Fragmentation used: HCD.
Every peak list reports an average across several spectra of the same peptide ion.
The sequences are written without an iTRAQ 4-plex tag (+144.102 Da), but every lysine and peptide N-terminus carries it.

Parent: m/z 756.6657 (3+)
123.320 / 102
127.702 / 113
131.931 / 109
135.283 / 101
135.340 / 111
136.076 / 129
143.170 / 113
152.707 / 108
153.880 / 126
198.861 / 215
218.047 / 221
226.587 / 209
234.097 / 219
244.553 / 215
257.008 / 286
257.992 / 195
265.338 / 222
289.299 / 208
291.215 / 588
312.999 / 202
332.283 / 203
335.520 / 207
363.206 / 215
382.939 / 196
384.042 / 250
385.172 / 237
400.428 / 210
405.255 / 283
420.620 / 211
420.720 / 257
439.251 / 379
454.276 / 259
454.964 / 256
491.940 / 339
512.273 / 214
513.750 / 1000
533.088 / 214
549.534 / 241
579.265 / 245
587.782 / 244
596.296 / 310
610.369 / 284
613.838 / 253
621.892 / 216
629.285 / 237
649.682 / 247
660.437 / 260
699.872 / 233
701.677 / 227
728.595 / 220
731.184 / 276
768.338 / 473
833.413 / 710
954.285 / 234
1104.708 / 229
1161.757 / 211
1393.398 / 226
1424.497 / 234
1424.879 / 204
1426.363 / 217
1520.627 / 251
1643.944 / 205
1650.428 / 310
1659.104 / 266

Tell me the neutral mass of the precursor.
Take the m/z, subtract 1.00728, multiply what remains by 3, and you get 2266.975 Da.

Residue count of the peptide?
17 residues.

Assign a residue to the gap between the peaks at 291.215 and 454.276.
Peak-to-peak difference 163.061; matches tyrosine (Y), residue mass 163.063.

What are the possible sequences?
NAHEGDMNNDGEDDRYK (0.99)

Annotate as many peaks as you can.
136.076  imm. Y
291.215  y1
363.206  y4²⁺
420.720  y5²⁺
439.251  a3
454.276  y2
513.750  y7²⁺
579.265  b4-NH3
596.296  b4
768.338  b6

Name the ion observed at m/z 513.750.
You are looking at y7²⁺ at m/z 513.750, which corresponds to the last 7 residues (GEDDRYK), charge 2+.